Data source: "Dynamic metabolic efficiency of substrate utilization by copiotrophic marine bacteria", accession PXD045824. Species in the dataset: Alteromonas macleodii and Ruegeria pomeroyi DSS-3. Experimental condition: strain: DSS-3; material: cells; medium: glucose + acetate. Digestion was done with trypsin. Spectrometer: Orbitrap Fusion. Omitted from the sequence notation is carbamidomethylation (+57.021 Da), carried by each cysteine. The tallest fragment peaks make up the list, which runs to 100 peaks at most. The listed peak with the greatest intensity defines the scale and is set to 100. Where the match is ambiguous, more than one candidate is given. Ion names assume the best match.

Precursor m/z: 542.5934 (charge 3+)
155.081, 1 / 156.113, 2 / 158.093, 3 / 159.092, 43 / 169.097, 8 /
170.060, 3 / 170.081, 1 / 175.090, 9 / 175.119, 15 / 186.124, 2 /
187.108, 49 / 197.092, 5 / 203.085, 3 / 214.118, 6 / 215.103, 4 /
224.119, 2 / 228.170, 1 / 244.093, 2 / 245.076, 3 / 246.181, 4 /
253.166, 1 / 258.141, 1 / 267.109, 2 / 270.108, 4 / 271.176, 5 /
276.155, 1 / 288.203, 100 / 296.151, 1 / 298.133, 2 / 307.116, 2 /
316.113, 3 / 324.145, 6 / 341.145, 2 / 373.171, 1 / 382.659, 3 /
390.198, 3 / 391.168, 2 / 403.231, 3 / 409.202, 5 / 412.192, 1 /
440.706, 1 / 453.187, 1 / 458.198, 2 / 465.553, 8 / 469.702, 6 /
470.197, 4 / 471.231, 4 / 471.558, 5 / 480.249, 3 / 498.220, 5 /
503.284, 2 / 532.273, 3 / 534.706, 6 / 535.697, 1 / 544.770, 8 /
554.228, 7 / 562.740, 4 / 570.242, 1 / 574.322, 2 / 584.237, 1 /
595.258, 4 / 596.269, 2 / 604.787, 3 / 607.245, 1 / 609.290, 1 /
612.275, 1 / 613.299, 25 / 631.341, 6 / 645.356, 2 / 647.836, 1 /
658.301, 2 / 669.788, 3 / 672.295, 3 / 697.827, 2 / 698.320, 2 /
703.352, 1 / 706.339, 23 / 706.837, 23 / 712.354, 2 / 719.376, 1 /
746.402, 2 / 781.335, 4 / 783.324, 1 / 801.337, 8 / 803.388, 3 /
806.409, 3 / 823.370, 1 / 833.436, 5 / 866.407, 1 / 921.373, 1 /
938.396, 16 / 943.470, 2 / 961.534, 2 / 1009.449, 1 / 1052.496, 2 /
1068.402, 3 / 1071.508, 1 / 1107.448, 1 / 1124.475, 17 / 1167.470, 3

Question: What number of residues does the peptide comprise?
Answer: It has 13 residues.

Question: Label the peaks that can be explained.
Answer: y1 (175.12); y2 (288.20); y3 (403.23); y4 (532.27); y5 (631.34); y7 (803.39); y8^2+ (480.25); y9^2+ (544.77); y10^2+ (613.30); y10^3+ (409.20); y11^2+ (706.34); y11^3+ (471.23); b2 (215.10); b6^2+ (412.19); b7^2+ (440.71); b8^2+ (498.22); b10^2+ (612.28); b11^2+ (669.79); y1-NH3 (158.09); y2-NH3 (271.18); y9-NH3 (1071.51); y10-NH3^2+ (604.79); y11-NH3^2+ (697.83); b2-H2O (197.09); a2 (187.11); internal ED (245.08); internal HE (267.11); internal WH-CO (296.15); internal WH (324.15); internal WHE (453.19); internal ERGD (458.20); internal WHER (609.29); immonium W (159.09); y11^2+ isotope (706.84)

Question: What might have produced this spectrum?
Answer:
1. DVWHERGDVEDLR - confident, 99%
Probable second peptide in the scan: AMEDAFKSTAALNEK [z=3] - b2 (203.09); y2 (276.16); y3 (390.20); y4 (503.28); y5 (574.32); y6 (645.36); y7 (746.40); y8 (833.44); y9 (961.53)